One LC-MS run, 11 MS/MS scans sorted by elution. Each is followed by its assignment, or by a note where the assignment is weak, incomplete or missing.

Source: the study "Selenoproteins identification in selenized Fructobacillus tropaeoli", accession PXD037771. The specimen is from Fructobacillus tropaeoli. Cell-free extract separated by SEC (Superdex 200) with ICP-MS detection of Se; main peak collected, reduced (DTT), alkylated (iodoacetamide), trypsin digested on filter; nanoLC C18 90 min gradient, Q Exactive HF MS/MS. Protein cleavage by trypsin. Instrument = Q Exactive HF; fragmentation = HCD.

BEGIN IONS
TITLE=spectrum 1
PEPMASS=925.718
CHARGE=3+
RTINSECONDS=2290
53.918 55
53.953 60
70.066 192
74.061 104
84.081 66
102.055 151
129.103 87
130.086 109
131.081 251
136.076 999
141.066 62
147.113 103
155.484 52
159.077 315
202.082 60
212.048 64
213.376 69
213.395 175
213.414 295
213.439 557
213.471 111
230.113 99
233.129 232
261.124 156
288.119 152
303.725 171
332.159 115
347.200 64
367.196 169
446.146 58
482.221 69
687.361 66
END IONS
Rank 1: SAEPYATQTDNDYTN[Deamidated]GYNSAQDGYK picked at isotope +1
Chance of being right: 0.40
Could also be: SAEPYATQTDN[Deamidated]DYTNGYNSAQDGYK picked at isotope +1 (prob. 0.10); SAEPYATQTDNDYTNGYN[Deamidated]SAQDGYK picked at isotope +1 (prob. 0.05); something unlisted (prob. 0.45)
Fragment annotation (top candidate):
| m/z | ion |
|---|---|
| 70.066 | imm(P) |
| 74.061 | y1++ |
| 84.081 | imm(K-NH3) |
| 102.055 | imm(E) |
| 129.103 | y1-H2O+ |
| 130.086 | y1-NH3+ |
| 131.081 | a2+ |
| 136.076 | imm(Y) |
| 141.066 | b2-H2O+ |
| 147.113 | y1+ |
| 159.077 | b2+ |
| 202.082 | int. NS |
| 230.113 | int. TQ |
| 233.129 | int. PY-CO |
| 261.124 | int. PY |
| 288.119 | b3+ |
| 332.159 | y6-H2O++ |
| 367.196 | y3+ |
| 482.221 | y4+ |

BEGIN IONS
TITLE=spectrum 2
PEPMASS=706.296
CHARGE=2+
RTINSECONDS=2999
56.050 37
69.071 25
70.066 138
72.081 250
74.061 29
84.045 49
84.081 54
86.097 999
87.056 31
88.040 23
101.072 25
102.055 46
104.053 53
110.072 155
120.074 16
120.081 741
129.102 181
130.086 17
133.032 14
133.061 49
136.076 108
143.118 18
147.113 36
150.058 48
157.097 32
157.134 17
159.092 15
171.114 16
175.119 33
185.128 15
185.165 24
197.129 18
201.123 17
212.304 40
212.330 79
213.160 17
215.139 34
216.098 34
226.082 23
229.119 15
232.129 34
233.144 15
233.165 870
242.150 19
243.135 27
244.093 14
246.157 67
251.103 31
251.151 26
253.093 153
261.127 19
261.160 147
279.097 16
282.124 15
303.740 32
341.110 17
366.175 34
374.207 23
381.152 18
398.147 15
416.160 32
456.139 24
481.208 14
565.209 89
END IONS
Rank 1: not identified

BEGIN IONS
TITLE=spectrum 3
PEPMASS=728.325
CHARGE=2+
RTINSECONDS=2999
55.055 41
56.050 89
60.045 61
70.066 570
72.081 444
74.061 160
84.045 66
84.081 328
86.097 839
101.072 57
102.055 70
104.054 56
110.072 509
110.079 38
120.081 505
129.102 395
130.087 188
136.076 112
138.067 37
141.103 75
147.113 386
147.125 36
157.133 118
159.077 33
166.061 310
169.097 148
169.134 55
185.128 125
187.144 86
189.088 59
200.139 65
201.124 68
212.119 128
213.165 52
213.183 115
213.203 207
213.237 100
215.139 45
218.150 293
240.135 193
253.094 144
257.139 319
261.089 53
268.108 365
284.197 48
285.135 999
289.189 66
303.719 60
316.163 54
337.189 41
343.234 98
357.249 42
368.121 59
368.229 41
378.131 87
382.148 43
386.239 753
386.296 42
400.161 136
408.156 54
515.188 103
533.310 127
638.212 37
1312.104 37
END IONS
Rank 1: FHDDFMEFPAAK picked at isotope +1
Chance of being right: 0.99
Fragment annotation:
| m/z | ion |
|---|---|
| 70.066 | imm(P) |
| 84.045 | imm(E-H2O) |
| 84.081 | imm(K-NH3) |
| 102.055 | imm(E) |
| 104.054 | imm(M) |
| 110.072 | imm(H) |
| 120.081 | imm(F) |
| 129.102 | y1-H2O+ |
| 130.087 | y1-NH3+ |
| 141.103 | int. PA-CO |
| 147.113 | y1+ |
| 169.097 | int. PA |
| 200.139 | y2-H2O+ |
| 201.124 | y2-NH3+ |
| 218.150 | y2+ |
| 240.135 | int. PAA |
| 253.094 | int. HD |
| 257.139 | a2+ |
| 261.089 | int. ME |
| 285.135 | b2+ |
| 289.189 | y3+ |
| 316.163 | int. FPA |
| 368.121 | int. HDD |
| 368.229 | y4-H2O+ |
| 378.131 | int. DDF |
| 382.148 | b3-H2O+ |
| 386.239 | y4+ |
| 400.161 | b3+ |
| 408.156 | int. FME |
| 515.188 | b4+ |
| 533.310 | y5+ |

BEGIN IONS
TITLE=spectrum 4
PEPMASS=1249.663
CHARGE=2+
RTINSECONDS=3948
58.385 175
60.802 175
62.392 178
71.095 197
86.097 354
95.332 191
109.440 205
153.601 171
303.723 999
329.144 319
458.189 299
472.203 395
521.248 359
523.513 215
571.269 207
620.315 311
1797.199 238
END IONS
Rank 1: IENDVIASVVGGATIANPGVVGMASR picked at isotope +1
Chance of being right: 0.60
Could also be: something unlisted (prob. 0.40)
Fragment annotation:
| m/z | ion |
|---|---|
| 86.097 | imm(L/I) |
| 329.144 | int. NDV |
| 458.189 | int. ENDV |
| 472.203 | b4+ |
| 521.248 | y5+ |
| 571.269 | b5+ |
| 620.315 | y6+ |

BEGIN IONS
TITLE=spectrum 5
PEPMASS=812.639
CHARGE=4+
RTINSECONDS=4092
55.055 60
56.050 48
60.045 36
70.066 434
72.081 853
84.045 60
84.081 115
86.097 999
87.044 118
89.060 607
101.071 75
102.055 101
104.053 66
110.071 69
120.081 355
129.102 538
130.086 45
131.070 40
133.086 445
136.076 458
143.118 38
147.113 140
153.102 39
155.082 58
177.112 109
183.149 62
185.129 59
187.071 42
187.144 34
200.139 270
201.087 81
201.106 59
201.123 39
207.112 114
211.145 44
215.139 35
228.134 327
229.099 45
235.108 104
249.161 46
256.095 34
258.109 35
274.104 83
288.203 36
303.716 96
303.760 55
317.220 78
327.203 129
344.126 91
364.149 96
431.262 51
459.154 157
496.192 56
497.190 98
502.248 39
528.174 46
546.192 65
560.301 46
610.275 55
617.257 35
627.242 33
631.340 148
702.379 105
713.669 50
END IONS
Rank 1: AKPGFEDAVLASDAFFPMDDSVAYAAENGIK picked at isotope +1
Chance of being right: 0.60
Could also be: something unlisted (prob. 0.40)
Fragment annotation:
| m/z | ion |
|---|---|
| 60.045 | imm(S) |
| 70.066 | imm(P) |
| 72.081 | imm(V) |
| 84.045 | imm(E-H2O) |
| 84.081 | imm(K-NH3) |
| 86.097 | imm(L/I) |
| 102.055 | imm(E) |
| 104.053 | imm(M) |
| 120.081 | imm(F) |
| 129.102 | y1-H2O+ |
| 130.086 | y1-NH3+ |
| 136.076 | imm(Y) |
| 147.113 | y1+ |
| 155.082 | int. PG |
| 185.129 | int. LA |
| 187.071 | int. DA |
| 200.139 | b2+ |
| 201.087 | int. AE |
| 201.106 | int. PM-CO |
| 207.112 | int. AY-CO |
| 229.099 | int. PM |
| 235.108 | int. AY |
| 256.095 | int. ASD-H2O |
| 274.104 | int. ASD |
| 317.220 | y3+ |
| 344.126 | int. PMD |
| 431.262 | y4+ |
| 459.154 | int. PMDD |
| 560.301 | y5+ |
| 617.257 | int. PGFEDA |
| 631.340 | y6+ |
| 702.379 | y7+ |

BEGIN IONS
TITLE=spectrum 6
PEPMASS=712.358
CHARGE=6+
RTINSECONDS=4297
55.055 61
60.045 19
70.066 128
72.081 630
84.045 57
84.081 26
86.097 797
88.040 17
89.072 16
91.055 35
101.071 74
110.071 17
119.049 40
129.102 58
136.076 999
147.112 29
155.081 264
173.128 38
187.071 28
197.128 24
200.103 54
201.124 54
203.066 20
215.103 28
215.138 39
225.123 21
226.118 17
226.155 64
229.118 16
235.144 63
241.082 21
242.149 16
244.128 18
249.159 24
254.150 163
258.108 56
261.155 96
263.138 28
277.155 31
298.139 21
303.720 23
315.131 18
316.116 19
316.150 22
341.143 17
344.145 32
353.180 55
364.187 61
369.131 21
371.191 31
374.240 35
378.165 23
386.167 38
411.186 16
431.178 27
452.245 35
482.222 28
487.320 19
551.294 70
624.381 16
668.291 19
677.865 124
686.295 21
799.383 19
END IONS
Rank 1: ELQEEGLYVDSLDDLYAQADAISLYVPGVPENHHLINK picked at isotope +1
Chance of being right: 0.90
Fragment annotation:
| m/z | ion |
|---|---|
| 60.045 | imm(S) |
| 70.066 | imm(P) |
| 72.081 | imm(V) |
| 84.045 | imm(E-H2O) |
| 84.081 | imm(K-NH3) |
| 86.097 | imm(L/I) |
| 88.040 | imm(D) |
| 101.071 | imm(Q) |
| 110.071 | imm(H) |
| 129.102 | y1-H2O+ |
| 136.076 | imm(Y) |
| 147.112 | y1+ |
| 155.081 | int. PG |
| 173.128 | int. SL-CO |
| 187.071 | int. EG |
| 197.128 | int. VP |
| 200.103 | int. AQ |
| 201.124 | int. SL |
| 203.066 | int. DS |
| 215.103 | int. VD |
| 215.138 | a2+ |
| 225.123 | b2-H2O+ |
| 229.118 | int. LD |
| 235.144 | int. YV-CO |
| 242.149 | int. LQ |
| 244.128 | y2-NH3+ |
| 249.159 | int. LY-CO |
| 254.150 | int. VPG |
| 258.108 | int. QE |
| 261.155 | y2+ |
| 263.138 | int. YV |
| 277.155 | int. LY |
| 298.139 | int. DSL-H2O |
| 315.131 | int. QAD |
| 316.116 | int. EEG |
| 316.150 | int. DSL |
| 341.143 | int. PEN |
| 344.145 | int. LDD |
| 353.180 | b3-H2O+ |
| 364.187 | int. SLY |
| 371.191 | b3+ |
| 374.240 | y3+ |
| 378.165 | int. YVD |
| 386.167 | int. AQAD |
| 431.178 | int. DSLD |
| 452.245 | y12+++ |
| 482.222 | b4-H2O+ |
| 487.320 | y4+ |
| 551.294 | y9++ |
| 624.381 | y5+ |
| 668.291 | b6-H2O+ |
| 677.865 | y12++ |
| 686.295 | b6+ |
| 799.383 | b7+ |

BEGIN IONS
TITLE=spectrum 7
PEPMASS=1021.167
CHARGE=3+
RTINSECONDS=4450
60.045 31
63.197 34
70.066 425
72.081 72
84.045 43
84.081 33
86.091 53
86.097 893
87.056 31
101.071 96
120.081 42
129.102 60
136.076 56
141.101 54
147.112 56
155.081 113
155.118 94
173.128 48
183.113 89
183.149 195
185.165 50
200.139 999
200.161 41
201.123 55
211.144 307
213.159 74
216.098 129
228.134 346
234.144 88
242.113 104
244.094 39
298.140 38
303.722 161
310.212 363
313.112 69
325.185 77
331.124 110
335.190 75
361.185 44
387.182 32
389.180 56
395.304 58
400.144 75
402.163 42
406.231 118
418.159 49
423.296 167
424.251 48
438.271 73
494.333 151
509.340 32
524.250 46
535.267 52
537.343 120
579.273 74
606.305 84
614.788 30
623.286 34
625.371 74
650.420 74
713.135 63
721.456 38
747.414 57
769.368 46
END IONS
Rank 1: NIPIVLAMYDTASQDSLAPGSFYAEATSK picked at isotope +1
Chance of being right: 0.95
Fragment annotation:
| m/z | ion |
|---|---|
| 60.045 | imm(S) |
| 70.066 | imm(P) |
| 72.081 | imm(V) |
| 84.045 | imm(E-H2O) |
| 84.081 | imm(K-NH3) |
| 86.097 | imm(L/I) |
| 87.056 | a1+ |
| 101.071 | imm(Q) |
| 120.081 | imm(F) |
| 129.102 | y1-H2O+ |
| 136.076 | imm(Y) |
| 147.112 | y1+ |
| 155.081 | int. PG |
| 173.128 | int. SL-CO |
| 183.113 | int. SL-H2O |
| 183.149 | int. IP-CO |
| 185.165 | int. IV-CO |
| 200.139 | a2+ |
| 201.123 | int. SL |
| 211.144 | int. IP |
| 213.159 | int. IV |
| 216.098 | int. SQ |
| 228.134 | b2+ |
| 234.144 | y2+ |
| 242.113 | int. PGS |
| 244.094 | int. QD |
| 310.212 | int. PIV |
| 313.112 | int. SQD-H2O |
| 325.185 | b3+ |
| 331.124 | int. SQD |
| 335.190 | y3+ |
| 389.180 | int. PGSF |
| 402.163 | int. ASQD |
| 406.231 | y4+ |
| 423.296 | int. IPIV |
| 438.271 | b4+ |
| 494.333 | int. PIVLA |
| 509.340 | a5+ |
| 535.267 | y5+ |
| 537.343 | b5+ |
| 579.273 | y11++ |
| 606.305 | y6+ |
| 614.788 | y12++ |
| 625.371 | int. PIVLAM |
| 650.420 | b6+ |
| 721.456 | b7+ |
| 769.368 | y7+ |

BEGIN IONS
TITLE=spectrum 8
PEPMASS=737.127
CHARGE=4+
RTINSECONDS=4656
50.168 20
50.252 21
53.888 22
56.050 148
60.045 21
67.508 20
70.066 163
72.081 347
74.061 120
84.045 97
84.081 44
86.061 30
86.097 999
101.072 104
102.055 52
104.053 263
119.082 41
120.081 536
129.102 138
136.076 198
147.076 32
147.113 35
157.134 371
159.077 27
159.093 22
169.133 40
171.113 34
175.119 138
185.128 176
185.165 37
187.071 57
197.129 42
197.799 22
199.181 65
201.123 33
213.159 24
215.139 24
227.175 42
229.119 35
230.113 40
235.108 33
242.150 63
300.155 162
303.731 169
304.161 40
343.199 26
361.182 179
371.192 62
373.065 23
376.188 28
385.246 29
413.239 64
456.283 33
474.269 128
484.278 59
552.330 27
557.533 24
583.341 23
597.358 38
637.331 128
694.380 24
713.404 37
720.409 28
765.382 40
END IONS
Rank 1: ALGELLVSDDSKPVFIDFMTQYLGER picked at isotope +2
Chance of being right: 0.90
Fragment annotation:
| m/z | ion |
|---|---|
| 60.045 | imm(S) |
| 70.066 | imm(P) |
| 72.081 | imm(V) |
| 74.061 | imm(T) |
| 84.045 | imm(E-H2O) |
| 84.081 | imm(K-NH3) |
| 86.097 | imm(L/I) |
| 101.072 | imm(Q) |
| 102.055 | imm(E) |
| 104.053 | imm(M) |
| 120.081 | imm(F) |
| 136.076 | imm(Y) |
| 157.134 | a2+ |
| 159.077 | int. GE-CO |
| 169.133 | int. PV-CO |
| 171.113 | int. LG |
| 175.119 | y1+ |
| 185.128 | b2+ |
| 185.165 | int. LV-CO |
| 187.071 | int. GE |
| 197.129 | int. PV |
| 199.181 | int. LL-CO |
| 201.123 | int. ID-CO |
| 213.159 | int. LV |
| 227.175 | int. LL |
| 229.119 | int. ID |
| 230.113 | int. TQ |
| 242.150 | b3+ |
| 300.155 | int. LGE |
| 304.161 | y2+ |
| 343.199 | a4+ |
| 361.182 | y3+ |
| 371.192 | b4+ |
| 376.188 | int. FID |
| 413.239 | int. LGEL |
| 456.283 | a5+ |
| 474.269 | y4+ |
| 484.278 | b5+ |
| 597.358 | b6+ |
| 637.331 | y5+ |
| 765.382 | y6+ |

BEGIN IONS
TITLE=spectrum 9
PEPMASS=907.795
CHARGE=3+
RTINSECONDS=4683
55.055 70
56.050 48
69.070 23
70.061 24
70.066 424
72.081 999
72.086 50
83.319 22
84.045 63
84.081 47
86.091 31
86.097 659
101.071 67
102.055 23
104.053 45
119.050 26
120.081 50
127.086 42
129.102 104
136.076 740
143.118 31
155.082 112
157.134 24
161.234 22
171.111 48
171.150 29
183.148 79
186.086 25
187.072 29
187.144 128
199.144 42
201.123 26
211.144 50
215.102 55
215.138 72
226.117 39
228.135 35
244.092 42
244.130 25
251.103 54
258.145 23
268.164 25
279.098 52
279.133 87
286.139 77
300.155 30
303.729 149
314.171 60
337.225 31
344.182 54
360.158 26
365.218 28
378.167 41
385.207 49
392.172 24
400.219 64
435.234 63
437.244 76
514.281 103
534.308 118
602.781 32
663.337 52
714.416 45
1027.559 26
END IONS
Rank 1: DKGVQM[Oxidation]MLDAVVDYLPGPLEVRPY
Chance of being right: 0.20
Could also be: DKGVQMM[Oxidation]LDAVVDYLPGPLEVRPY (prob. 0.15); something unlisted (prob. 0.65)
Fragment annotation (top candidate):
| m/z | ion |
|---|---|
| 70.066 | imm(P) |
| 72.081 | imm(V) |
| 84.045 | imm(E-H2O) |
| 84.081 | imm(K-NH3) |
| 86.097 | imm(L/I) |
| 101.071 | imm(Q) |
| 102.055 | imm(E) |
| 104.053 | imm(M) |
| 127.086 | int. PG-CO |
| 136.076 | imm(Y) |
| 143.118 | int. AV-CO |
| 155.082 | int. PG |
| 171.111 | int. AV |
| 171.150 | int. VV-CO |
| 183.148 | int. LP-CO |
| 187.072 | int. DA |
| 199.144 | int. VV |
| 211.144 | int. LP |
| 215.102 | int. VD |
| 226.117 | b2-H2O+ |
| 228.135 | int. VQ |
| 244.130 | b2+ |
| 251.103 | int. DY-CO |
| 268.164 | int. LPG |
| 279.098 | int. DY |
| 279.133 | y2+ |
| 286.139 | int. DAV |
| 300.155 | int. LDA |
| 314.171 | int. VVD |
| 360.158 | int. MLD |
| 365.218 | int. LPGP |
| 378.167 | int. VDY |
| 385.207 | int. DAVV |
| 400.219 | b4+ |
| 435.234 | y3+ |
| 437.244 | y7++ |
| 514.281 | y9++ |
| 534.308 | y4+ |
| 602.781 | b11++ |
| 663.337 | y5+ |
| 1027.559 | y9+ |

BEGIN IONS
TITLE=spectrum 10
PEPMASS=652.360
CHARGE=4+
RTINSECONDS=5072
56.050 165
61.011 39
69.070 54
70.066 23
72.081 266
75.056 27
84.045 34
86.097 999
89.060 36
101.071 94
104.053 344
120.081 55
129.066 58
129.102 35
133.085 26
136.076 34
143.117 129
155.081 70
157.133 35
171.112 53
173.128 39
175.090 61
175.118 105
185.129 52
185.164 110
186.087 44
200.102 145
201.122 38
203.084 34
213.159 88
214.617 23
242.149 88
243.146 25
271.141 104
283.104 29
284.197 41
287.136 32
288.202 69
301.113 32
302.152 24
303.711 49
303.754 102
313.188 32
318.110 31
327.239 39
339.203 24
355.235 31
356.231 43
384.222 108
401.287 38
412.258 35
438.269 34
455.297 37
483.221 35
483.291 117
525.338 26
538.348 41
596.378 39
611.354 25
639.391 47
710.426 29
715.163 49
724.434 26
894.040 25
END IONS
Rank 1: AGAALVIAGIMADGQTVIENATHILR picked at isotope +1
Chance of being right: 0.98
Fragment annotation:
| m/z | ion |
|---|---|
| 72.081 | imm(V) |
| 84.045 | imm(E-H2O) |
| 86.097 | imm(L/I) |
| 101.071 | a2+ |
| 104.053 | imm(M) |
| 129.066 | b2+ |
| 143.117 | int. GI-CO |
| 157.133 | int. AL-CO |
| 171.112 | int. GI |
| 173.128 | int. TV-CO |
| 175.090 | int. MA-CO |
| 175.118 | y1+ |
| 185.129 | int. AL |
| 185.164 | int. LV-CO |
| 186.087 | int. GQ |
| 200.102 | b3+ |
| 201.122 | int. TV |
| 203.084 | int. MA |
| 213.159 | int. LV |
| 242.149 | int. IAG |
| 243.146 | a4+ |
| 271.141 | b4+ |
| 284.197 | int. ALV |
| 287.136 | int. GQT |
| 288.202 | y2+ |
| 301.113 | int. DGQ |
| 302.152 | int. GIM |
| 313.188 | int. GAAL |
| 318.110 | int. MAD |
| 355.235 | int. AALV |
| 356.231 | a5+ |
| 384.222 | b5+ |
| 401.287 | y3+ |
| 455.297 | a6+ |
| 483.291 | b6+ |
| 538.348 | y4+ |
| 596.378 | b7+ |
| 639.391 | y5+ |
| 710.426 | y6+ |
| 724.434 | b9+ |

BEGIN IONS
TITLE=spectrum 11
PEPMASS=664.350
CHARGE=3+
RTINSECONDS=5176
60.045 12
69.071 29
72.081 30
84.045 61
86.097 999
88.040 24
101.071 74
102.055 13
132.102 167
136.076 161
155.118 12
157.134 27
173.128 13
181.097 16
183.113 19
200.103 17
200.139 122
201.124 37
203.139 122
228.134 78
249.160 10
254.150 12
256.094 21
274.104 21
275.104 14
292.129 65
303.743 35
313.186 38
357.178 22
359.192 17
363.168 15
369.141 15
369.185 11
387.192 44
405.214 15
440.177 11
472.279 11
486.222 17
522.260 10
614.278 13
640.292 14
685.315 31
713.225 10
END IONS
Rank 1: NLEEQAISLIGTDIYQAL
Chance of being right: 0.85
Could also be: something unlisted (prob. 0.15)
Fragment annotation:
| m/z | ion |
|---|---|
| 60.045 | imm(S) |
| 84.045 | imm(E-H2O) |
| 86.097 | imm(L/I) |
| 88.040 | imm(D) |
| 101.071 | imm(Q) |
| 102.055 | imm(E) |
| 132.102 | y1+ |
| 136.076 | imm(Y) |
| 173.128 | int. IS-CO |
| 183.113 | int. IS-H2O |
| 200.103 | int. QA |
| 200.139 | a2+ |
| 201.124 | int. IS |
| 203.139 | y2+ |
| 228.134 | b2+ |
| 256.094 | int. GTD-H2O |
| 274.104 | int. GTD |
| 292.129 | int. YQ |
| 313.186 | y3-H2O+ |
| 357.178 | b3+ |
| 363.168 | int. YQA |
| 405.214 | int. IYQ |
| 486.222 | b4+ |
| 614.278 | b5+ |
| 685.315 | b6+ |